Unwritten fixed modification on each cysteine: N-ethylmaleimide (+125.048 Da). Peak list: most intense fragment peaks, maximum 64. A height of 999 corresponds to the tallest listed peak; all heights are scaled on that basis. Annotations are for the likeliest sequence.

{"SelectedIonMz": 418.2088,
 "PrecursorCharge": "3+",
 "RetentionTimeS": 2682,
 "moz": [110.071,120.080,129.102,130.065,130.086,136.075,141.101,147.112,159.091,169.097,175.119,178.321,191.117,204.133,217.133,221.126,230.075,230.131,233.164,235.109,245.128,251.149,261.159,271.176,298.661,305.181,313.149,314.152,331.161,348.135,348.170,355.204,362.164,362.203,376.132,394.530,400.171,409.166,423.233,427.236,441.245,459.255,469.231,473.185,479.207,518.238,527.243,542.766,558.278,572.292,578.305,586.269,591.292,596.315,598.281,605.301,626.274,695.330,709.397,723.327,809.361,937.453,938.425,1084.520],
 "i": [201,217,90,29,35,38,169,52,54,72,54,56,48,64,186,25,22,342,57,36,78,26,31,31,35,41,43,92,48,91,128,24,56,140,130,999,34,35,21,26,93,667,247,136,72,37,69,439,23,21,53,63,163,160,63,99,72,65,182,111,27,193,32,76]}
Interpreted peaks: Imm-H (110.071), Imm-F (120.080), y1-H2O (129.102), y1-NH3 (130.086), a2 (141.101), y1 (147.112), b2 (169.097), y2 (204.133), int. PF-CO (217.133), y5-H2O^2 (221.126), y5^2 (230.131), int. PF (245.128), int. IH (251.149), y6^2 (298.661), y3 (305.181), int. PGTG (313.149), int. FC-CO (348.135), y7^2 (355.204), y4 (362.203), int. FC (376.132), y10^3 (394.530), y5-H2O (441.245), y5 (459.255), y8^2 (469.231), int. PFC (473.185), int. CIH (479.207), y9^2 (542.766), y6-H2O (578.305), int. PFCI (586.269), y10^2 (591.292), y6 (596.315), int. FCIH (626.274), y7 (709.397), int. PFCIH (723.327), y8 (937.453), y9 (1084.520)
Peptide call: APFCIHPGTGK, probability 99%
Mods: only the fixed ones
Formula: C57H85N15O15S
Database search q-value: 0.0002
Neutral mass: 1251.605 Da
Order not shown by the fragments: none

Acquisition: The study covers Yarrowia lipolytica and Rhodotorula toruloides. Conditions of this sample: strain: IFO0880; material: cells; method: label-free data-dependent acquisition, Orbitrap Fusion Lumos. Digestion: trypsin. Fragmentation = HCD.